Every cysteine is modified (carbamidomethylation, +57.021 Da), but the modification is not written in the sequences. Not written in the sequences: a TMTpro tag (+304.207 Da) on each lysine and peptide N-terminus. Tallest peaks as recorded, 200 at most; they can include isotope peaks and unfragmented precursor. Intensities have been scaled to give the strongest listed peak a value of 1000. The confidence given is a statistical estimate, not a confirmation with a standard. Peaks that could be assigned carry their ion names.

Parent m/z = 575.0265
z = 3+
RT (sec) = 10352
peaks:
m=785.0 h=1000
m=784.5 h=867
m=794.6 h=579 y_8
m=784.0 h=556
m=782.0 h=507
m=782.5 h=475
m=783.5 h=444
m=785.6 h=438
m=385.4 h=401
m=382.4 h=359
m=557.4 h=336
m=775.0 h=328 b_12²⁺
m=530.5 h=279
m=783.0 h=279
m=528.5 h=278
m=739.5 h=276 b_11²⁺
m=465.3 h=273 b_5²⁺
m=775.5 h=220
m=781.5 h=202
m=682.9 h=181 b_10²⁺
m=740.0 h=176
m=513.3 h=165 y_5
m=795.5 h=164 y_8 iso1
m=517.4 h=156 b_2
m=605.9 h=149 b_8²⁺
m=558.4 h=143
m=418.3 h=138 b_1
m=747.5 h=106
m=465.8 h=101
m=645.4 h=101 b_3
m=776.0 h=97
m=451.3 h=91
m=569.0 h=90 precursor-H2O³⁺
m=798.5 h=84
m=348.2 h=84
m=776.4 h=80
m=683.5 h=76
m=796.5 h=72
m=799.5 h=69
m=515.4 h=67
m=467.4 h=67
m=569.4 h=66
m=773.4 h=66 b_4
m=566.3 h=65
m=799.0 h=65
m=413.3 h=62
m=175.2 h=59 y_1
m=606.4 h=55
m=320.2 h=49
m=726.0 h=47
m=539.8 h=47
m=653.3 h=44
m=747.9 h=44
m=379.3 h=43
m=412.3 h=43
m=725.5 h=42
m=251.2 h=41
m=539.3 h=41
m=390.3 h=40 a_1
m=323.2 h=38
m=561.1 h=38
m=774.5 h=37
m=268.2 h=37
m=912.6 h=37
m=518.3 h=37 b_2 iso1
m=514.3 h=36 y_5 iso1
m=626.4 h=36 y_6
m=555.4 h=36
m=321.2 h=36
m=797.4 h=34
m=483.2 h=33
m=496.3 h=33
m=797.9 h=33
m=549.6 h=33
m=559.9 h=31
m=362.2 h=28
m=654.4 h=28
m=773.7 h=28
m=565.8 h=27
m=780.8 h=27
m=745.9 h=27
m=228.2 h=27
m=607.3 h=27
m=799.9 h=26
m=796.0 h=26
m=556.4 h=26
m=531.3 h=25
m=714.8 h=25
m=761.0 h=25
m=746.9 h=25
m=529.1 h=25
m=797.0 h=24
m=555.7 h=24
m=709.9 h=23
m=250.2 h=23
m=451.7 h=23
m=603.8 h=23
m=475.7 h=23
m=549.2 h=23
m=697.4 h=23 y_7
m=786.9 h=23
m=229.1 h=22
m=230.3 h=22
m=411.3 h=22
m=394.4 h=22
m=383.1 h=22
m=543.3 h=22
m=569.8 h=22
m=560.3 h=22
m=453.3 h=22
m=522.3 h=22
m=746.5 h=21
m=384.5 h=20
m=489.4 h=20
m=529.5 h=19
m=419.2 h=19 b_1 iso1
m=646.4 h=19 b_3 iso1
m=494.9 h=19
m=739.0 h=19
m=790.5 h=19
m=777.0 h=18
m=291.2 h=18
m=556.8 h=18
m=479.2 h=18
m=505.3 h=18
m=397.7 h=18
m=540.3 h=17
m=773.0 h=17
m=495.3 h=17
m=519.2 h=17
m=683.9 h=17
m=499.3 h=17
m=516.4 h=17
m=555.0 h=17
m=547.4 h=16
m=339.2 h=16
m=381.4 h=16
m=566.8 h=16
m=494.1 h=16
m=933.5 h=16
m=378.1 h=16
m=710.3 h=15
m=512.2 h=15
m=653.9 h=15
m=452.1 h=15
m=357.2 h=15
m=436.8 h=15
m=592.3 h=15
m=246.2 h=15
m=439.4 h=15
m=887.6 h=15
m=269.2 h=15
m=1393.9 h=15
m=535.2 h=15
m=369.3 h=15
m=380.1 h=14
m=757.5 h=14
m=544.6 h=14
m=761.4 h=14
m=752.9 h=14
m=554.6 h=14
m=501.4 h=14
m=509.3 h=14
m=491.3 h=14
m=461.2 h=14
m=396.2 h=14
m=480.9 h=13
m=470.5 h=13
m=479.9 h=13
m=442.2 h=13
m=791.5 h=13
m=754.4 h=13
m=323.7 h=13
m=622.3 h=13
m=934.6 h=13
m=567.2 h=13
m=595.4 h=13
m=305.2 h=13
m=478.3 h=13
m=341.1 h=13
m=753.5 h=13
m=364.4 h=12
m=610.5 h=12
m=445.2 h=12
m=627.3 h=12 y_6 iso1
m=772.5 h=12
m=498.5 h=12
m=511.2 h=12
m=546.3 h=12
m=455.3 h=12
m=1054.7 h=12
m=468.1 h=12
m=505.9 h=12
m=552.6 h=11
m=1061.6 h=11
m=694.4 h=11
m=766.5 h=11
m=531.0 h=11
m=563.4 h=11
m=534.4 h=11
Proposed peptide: LVQQRPALPGLAR (firm)
Mods: only the fixed ones
Calculated mass: 1722.0589 Da
Precursor error: -0.7 ppm
Cleavages seen: 11 of 12
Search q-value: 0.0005
Source protein: HEAT repeat-containing protein 3 (HEATR3, Q7Z4Q2)
Species: Homo sapiens
Neutral mass: 1722.058 Da
Order not fixed by the main ion series: P9-G10

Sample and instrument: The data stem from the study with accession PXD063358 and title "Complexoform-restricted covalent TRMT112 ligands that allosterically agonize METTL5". Sample source (organism): Homo sapiens. Sample conditions: strain: Ramos; material: cells; extract: streptavidin enrichment of probe-labelled proteins (protein-directed ABPP); method: TMT multiplex, MS3, Orbitrap; multiplexed conditions: DMSO or competitors FWG-1A, FWG-1B, FWG-2A, FWG-2B (50 µM, 3 h) followed by alkyne probes FWG-3A, FWG-3B, FWG-4A, FWG-4B (10 µM, 1 h); fraction: 02. Digestion: trypsin. The fragmentation method was CID. Fragment tolerance: 0.5 m/z.